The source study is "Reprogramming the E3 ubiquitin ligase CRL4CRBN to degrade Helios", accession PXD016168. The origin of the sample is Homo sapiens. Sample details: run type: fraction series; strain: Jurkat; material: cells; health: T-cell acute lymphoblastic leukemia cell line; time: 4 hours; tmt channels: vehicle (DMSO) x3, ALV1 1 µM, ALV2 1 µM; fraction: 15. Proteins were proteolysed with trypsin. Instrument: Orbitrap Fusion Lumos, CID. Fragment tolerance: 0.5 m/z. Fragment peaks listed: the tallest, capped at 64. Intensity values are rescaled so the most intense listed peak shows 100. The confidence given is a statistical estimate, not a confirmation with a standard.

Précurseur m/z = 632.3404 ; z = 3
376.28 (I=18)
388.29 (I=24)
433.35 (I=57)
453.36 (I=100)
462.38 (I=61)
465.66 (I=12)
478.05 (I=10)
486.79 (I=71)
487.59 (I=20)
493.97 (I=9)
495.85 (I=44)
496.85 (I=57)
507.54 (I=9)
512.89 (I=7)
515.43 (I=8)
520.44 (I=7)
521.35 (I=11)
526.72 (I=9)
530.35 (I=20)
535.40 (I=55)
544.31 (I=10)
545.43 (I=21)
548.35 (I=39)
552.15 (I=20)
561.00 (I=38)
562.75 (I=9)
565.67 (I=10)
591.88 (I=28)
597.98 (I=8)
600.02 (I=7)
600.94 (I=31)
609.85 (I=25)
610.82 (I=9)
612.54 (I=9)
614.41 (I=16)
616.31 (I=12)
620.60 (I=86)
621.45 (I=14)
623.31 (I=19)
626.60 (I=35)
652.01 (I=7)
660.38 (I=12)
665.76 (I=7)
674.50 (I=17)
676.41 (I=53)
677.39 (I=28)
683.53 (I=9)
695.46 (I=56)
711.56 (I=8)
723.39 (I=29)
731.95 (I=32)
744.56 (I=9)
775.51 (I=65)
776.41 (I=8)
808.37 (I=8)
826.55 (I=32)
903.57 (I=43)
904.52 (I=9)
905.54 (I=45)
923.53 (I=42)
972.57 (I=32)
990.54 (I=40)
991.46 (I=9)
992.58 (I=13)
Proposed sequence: (+229.16)-MAIMVQS(-18.01)PMFDGK(+229.16)
Confidence: likely, 80%
Precursor neutral mass: 1893.999 Da
Fragment annotation:
* 376.28 = y1
* 433.35 = y2
* 462.38 = y6++
* 478.05 = b7-H2O++
* 486.79 = b7++
* 496.85 = y7++
* 530.35 = y3-H2O
* 535.40 = b8++
* 545.43 = b3
* 548.35 = y3
* 561.00 = y8++
* 591.88 = b9-H2O++
* 600.94 = b9++
* 626.60 = prec-H2O+++
* 674.50 = b10++
* 676.41 = b4
* 695.46 = y4
* 731.95 = b11++
* 775.51 = b5
* 776.41 = b5 M+1
* 808.37 = y5-H2O
* 826.55 = y5
* 903.57 = b6
* 904.52 = b6 M+1
* 923.53 = y6
* 972.57 = b7
* 992.58 = y7